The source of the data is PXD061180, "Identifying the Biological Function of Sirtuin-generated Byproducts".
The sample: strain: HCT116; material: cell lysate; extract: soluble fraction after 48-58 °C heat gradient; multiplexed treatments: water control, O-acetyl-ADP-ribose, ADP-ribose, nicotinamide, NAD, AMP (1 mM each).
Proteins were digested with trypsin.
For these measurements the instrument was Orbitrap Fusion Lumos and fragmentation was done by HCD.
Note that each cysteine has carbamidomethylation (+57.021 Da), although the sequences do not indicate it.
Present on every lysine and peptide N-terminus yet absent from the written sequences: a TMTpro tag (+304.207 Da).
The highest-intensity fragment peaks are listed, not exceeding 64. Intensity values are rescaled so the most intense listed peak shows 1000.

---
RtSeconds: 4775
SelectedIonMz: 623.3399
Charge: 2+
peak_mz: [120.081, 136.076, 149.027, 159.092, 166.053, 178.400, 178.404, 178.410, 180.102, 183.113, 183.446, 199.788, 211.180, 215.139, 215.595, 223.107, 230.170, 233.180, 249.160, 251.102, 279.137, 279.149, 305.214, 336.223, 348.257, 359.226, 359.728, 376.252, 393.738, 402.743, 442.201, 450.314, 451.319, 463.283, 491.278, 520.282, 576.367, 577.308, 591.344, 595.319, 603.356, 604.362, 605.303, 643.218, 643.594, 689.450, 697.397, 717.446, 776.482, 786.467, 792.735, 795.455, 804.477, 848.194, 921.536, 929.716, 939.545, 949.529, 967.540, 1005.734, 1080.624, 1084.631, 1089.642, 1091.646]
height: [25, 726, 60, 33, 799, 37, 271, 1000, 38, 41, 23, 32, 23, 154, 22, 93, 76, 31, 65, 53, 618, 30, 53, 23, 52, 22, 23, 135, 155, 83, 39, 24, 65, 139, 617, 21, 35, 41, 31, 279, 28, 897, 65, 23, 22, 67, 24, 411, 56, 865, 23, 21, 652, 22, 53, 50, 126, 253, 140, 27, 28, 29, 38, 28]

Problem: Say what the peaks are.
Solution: y1 166.05; y2 279.14; y3 442.20; b1 376.25; b2 491.28; b3 604.36; b4 717.45; b5 804.48; b6 967.54; b7 1080.62; y2-CH4SO 215.14; b5-H2O 786.47; b6-H2O 949.53; a1 348.26; a2 463.28; a3 576.37; a4 689.45; a5 776.48; a6 939.55; precursor-CH4SO²⁺ 591.34; int. SY-CO 223.11; int. SY 251.10; Y immonium 136.08; intact tag 305.21

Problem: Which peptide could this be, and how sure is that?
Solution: ADLISYLM[+15.9949], high

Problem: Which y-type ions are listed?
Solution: y1, y2 and y3.

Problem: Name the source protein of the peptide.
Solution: Tyrosyl-DNA phosphodiesterase 1 (TDP1, Q9NUW8), residues 321 to 328.

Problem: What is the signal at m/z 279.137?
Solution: m/z 279.137 represents y2, namely the last 2 residues (LM), charge 1+.

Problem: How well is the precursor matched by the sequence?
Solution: By calculation the m/z is 623.3396, which means an error of +0.4 ppm.